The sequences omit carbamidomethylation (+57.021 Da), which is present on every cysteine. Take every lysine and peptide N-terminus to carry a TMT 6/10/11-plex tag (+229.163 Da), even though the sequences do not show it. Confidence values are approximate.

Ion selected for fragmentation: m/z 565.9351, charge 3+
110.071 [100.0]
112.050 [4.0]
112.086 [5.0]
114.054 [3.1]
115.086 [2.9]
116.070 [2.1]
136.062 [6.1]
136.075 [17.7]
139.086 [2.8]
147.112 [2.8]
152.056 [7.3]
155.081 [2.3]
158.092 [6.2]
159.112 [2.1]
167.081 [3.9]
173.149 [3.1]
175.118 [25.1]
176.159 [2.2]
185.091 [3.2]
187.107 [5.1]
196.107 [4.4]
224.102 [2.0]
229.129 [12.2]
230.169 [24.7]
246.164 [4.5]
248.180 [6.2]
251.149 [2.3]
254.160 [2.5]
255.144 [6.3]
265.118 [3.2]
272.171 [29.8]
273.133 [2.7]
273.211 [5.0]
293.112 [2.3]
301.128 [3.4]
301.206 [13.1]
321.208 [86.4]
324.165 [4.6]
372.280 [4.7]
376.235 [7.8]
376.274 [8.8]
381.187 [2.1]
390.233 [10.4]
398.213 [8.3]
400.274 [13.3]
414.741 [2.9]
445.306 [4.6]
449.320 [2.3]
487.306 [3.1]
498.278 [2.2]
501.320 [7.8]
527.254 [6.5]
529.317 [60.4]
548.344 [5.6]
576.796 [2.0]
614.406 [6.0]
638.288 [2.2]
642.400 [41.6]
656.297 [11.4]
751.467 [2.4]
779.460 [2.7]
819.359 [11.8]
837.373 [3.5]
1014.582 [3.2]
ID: AVELHYEEGS(ph)PR
P(correct): 99%
Could also be: none in contention
Modified residues: phosphorylation on S10
Intensity explained: 66%
Cleavages seen: 7 of 11
Organism: Homo sapiens
Neutral mass: 1694.783 Da
Peak assignments:
110.071,imm. H
112.086,imm. R-NH3
136.075,imm. Y
158.092,y_1-NH3
175.118,y_1
230.169,intact tag
251.149,int(LH)
254.160,y_2-H2O
255.144,y_2-NH3
265.118,int(YE-CO)
272.171,y_2
273.133,int(HY-CO)
273.211,a_1
293.112,int(YE)
301.128,int(HY)
301.206,b_1
372.280,a_2
390.233,b_5(2+)
398.213,y_4-H3PO4
400.274,b_2
501.320,a_3
527.254,y_5-H3PO4
529.317,b_3
614.406,a_4
642.400,b_4
656.297,y_6-H3PO4
751.467,a_5
779.460,b_5
819.359,y_7-H3PO4

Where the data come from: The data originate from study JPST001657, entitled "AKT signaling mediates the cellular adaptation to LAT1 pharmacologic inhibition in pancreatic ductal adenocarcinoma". The sample was prepared from Homo sapiens. Peptides were generated by digestion with trypsin. The mass spectrometer used for acquisition was Q Exactive.